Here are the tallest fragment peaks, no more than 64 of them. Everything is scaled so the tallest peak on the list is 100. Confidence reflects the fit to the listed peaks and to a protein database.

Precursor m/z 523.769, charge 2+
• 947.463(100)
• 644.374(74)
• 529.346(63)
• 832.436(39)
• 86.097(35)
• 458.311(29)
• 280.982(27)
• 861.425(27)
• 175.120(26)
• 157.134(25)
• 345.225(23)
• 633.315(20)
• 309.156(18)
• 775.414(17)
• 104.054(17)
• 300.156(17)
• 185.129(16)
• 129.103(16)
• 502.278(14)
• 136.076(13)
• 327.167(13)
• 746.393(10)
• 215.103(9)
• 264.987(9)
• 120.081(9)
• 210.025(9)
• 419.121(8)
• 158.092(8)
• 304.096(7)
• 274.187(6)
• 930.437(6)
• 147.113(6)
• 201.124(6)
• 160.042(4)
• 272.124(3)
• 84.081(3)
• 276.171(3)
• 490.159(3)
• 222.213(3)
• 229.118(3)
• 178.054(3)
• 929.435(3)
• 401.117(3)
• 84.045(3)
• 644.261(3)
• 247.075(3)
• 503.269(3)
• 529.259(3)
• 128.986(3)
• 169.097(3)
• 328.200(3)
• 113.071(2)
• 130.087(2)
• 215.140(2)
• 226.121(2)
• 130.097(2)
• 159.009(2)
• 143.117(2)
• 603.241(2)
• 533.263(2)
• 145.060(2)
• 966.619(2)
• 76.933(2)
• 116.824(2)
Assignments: 175.120: y1 | 274.187: y2 | 345.225: y3 | 458.311: y4 | 529.346: y5 | 644.374: y6 | 775.414: y7 | 832.436: y8 | 947.463: y9 | 215.103: b2 | 272.124: b3 | 158.092: y1-NH3 | 328.200: y3-NH3 | 930.437: y9-NH3 | 157.134: AL-CO internal | 185.129: AL internal | 247.075: MD internal | 300.156: DAL internal | 304.096: N[Deamidated]GM internal | 419.121: N[Deamidated]GMD internal | 86.097: L/I immonium | 104.054: M immonium
Candidate sequences:
- VN[Deamidated]GMDALAVR	0.99
Modified residues: deamidation on N2 | Formula: C43H75N13O15S | Explained intensity: 67% | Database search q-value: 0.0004 | Source protein: Pyruvate dehydrogenase E1 component subunit alpha (BJF96_g4570, A0A2J8CZL4) | Position in protein: 271-280 | Species: Verticillium dahliae | Precursor neutral mass: 1045.523 Da | Stretches of unproven order: none

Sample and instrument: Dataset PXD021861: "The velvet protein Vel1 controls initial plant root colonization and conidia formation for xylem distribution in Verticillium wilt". This sample is of Verticillium dahliae JR2 origin. Recorded for this sample: strain: JR2; material: mycelium; medium: potato dextrose medium; time: 72 h growth; extract: GFP-Trap affinity pull-down. Enzyme used for proteolysis: trypsin. MS/MS acquired on Q Exactive HF. Fragment m/z values are singly charged equivalents where a charge could be assigned, and as recorded otherwise.